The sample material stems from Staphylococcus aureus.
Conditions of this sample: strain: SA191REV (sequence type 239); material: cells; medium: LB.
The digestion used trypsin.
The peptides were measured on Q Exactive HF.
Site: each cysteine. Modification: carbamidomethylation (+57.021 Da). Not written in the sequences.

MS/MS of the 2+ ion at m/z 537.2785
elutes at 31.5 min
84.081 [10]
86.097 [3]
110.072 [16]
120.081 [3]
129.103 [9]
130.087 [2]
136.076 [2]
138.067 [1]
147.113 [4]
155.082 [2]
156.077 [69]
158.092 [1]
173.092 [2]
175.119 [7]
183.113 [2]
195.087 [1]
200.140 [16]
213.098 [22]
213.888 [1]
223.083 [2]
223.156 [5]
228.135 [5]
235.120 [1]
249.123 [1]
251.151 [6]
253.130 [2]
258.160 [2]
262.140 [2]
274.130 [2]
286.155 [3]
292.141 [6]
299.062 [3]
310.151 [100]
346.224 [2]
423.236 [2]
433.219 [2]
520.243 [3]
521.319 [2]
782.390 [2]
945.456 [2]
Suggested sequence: KYNLNHER (confidence 90%)
Modifications: none | Bond coverage: 3 of 7 | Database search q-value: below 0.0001 | Protein match: Phosphate acyltransferase (plsX, P65738) | Observed mass: 1072.542 Da | Residues whose order the peaks leave open: N3-E7
Peak labels: 175.119 (y1 +R) | 782.390 (y6) | 945.456 (y7 +Y) | 158.092 (y1-NH3) | 286.155 (y2-H2O) | 84.081 (imm(K-NH3)) | 86.097 (imm(L/I)) | 110.072 (imm(H)) | 136.076 (imm(Y))